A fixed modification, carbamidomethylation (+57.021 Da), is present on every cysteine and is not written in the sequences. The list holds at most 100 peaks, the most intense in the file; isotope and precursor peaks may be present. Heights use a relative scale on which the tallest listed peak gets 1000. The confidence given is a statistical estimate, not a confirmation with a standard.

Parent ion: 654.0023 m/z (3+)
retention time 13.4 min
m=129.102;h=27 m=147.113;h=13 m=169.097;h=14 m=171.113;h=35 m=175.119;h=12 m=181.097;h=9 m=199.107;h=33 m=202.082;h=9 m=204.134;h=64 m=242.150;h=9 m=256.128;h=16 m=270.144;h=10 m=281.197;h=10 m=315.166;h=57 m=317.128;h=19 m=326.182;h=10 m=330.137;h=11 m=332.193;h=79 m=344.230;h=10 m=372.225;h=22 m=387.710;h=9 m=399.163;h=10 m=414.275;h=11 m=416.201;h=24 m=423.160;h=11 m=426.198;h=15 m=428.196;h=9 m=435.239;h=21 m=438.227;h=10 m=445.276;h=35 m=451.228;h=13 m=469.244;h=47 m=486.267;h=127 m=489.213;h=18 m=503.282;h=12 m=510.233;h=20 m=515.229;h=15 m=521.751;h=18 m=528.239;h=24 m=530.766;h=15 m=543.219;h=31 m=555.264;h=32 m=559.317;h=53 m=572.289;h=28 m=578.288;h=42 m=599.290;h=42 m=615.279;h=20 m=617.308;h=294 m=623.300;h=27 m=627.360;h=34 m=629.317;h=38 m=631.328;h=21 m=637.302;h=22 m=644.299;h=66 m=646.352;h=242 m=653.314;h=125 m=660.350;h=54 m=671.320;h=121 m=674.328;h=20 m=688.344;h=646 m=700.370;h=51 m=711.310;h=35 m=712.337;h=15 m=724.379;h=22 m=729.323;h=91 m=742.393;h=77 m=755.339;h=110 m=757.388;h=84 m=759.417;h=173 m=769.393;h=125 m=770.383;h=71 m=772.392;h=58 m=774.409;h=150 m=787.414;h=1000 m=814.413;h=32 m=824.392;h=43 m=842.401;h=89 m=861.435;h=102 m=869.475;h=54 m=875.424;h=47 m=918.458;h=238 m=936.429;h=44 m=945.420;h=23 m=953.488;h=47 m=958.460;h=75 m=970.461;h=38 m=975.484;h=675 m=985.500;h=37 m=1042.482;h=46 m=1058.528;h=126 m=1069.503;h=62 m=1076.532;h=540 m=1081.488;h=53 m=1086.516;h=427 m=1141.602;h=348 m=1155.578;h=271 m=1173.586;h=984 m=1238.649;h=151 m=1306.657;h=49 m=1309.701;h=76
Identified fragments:
* 147.113 = y1
* 204.134 = y2
* 332.193 = y3
* 445.276 = y4
* 559.317 = y5
* 646.352 = y6
* 774.409 = y7
* 387.710 = y7^2
* 861.435 = y8
* 918.458 = y9
* 975.484 = y10
* 1076.532 = y11
* 1173.586 = y12
* 372.225 = b4
* 486.267 = b5
* 617.308 = b6
* 688.344 = b7
* 787.414 = b8
* 129.102 = y1-H2O
* 315.166 = y3-NH3
* 757.388 = y7-NH3
* 958.460 = y10-NH3
* 1058.528 = y11-H2O
* 1155.578 = y12-H2O
* 578.288 = y12-H2O^2
* 199.107 = b2-NH3
* 256.128 = b3-NH3
* 469.244 = b5-NH3
* 671.320 = b7-NH3
* 770.383 = b8-NH3
* 344.230 = a4
* 660.350 = a7
* 759.417 = a8
* 171.113 = int. AV
* 202.082 = int. SN
* 242.150 = int. IQ
* 317.128 = int. NMA
* 528.239 = int. PTGGSQ
Best hit: KSGVNMAVPTGGSQSNIQGK
Estimated confidence: 99%
Elemental formula: C80H138N26O29S
Calculated monoisotopic mass: 1958.9844 Da
Intensity explained: 68%
Bond coverage: 16 of 19
Species: Chlamydomonas reinhardtii
Precursor neutral mass: 1958.985 Da

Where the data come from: The sample under study is from Chlamydomonas reinhardtii. Sample details: material: cells, membrane-enriched pellet; treatment: UV-B; time: 16 h; medium: High Salt Medium. Protease used: trypsin. The data come from Q Exactive HF.